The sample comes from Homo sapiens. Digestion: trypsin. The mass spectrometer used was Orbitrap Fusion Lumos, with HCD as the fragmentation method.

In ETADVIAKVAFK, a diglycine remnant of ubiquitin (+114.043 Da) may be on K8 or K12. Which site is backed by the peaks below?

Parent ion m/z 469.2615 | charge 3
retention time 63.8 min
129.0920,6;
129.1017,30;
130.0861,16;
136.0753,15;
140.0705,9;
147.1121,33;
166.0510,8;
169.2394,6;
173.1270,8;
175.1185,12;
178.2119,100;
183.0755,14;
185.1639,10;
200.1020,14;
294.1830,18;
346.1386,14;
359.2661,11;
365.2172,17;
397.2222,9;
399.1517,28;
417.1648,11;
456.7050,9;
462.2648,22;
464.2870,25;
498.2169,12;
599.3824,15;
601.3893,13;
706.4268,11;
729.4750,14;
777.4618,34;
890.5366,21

K8, not K12, is consistent with y1 at 147.1121, y2 at 294.1830 and y4 at 464.2870. The site is K8: ETADVIAK(gg)VAFK.

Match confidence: 0.99
Ions assigned: [(147.1121, "y1"), (294.1830, "y2"), (365.2172, "y3"), (464.2870, "y4"), (706.4268, "y5"), (777.4618, "y6"), (890.5366, "y7"), (417.1648, "b4"), (129.1017, "y1-H2O"), (130.0861, "y1-NH3"), (399.1517, "b4-H2O"), (498.2169, "b5-H2O")]